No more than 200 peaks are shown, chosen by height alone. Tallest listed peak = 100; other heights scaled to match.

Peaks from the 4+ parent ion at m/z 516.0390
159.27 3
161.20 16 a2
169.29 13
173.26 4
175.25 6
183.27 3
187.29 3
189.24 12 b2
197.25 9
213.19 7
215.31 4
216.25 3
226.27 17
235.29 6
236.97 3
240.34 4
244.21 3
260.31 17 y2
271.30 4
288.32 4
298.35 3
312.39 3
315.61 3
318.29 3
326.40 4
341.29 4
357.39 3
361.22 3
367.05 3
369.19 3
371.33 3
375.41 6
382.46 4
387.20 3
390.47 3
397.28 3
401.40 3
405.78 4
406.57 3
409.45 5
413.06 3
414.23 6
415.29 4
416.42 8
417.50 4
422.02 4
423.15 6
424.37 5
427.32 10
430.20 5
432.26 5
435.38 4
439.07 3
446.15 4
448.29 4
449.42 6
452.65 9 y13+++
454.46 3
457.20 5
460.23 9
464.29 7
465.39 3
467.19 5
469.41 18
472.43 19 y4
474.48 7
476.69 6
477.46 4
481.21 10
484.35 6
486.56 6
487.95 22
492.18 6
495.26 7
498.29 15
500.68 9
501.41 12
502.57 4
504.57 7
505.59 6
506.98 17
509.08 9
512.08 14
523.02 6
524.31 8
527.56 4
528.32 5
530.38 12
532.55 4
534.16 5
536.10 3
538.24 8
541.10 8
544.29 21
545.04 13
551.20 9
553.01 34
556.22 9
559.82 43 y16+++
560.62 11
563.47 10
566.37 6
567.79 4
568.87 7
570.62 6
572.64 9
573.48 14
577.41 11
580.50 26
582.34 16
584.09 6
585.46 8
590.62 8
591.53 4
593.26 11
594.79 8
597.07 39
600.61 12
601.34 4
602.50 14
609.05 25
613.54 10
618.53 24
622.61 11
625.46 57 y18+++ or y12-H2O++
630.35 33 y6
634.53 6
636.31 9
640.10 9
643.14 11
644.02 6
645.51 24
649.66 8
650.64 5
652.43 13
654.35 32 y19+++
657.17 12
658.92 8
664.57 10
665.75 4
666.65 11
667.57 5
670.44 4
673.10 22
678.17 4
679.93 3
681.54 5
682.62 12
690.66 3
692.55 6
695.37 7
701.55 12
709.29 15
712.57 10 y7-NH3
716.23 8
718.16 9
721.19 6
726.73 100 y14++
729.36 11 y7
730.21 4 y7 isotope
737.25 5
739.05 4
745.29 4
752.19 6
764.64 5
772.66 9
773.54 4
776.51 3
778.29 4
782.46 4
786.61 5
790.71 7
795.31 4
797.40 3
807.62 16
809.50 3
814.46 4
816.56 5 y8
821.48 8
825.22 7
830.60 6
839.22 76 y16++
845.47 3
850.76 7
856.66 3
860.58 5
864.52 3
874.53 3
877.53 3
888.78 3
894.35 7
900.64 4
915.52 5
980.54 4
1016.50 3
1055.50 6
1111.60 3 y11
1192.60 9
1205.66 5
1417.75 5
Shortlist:
1. TSPVPKPSRPPTSVSAPDLK, near certain, 99%
Cleavages seen: 11 of 19
Protein's organism: Pogona vitticeps
Measured neutral mass: 2060.127 Da
Order not shown by the fragments: P3-V4, P5-K6, S8-R9, P10-T12, S15-A16, P17-D18, L19-K20

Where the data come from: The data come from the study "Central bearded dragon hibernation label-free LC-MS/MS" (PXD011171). Origin (species): Pogona vitticeps. Proteins were digested with trypsin. Data were collected on Orbitrap Fusion Lumos. Low-resolution MS/MS; allow 0.5 m/z on fragment masses.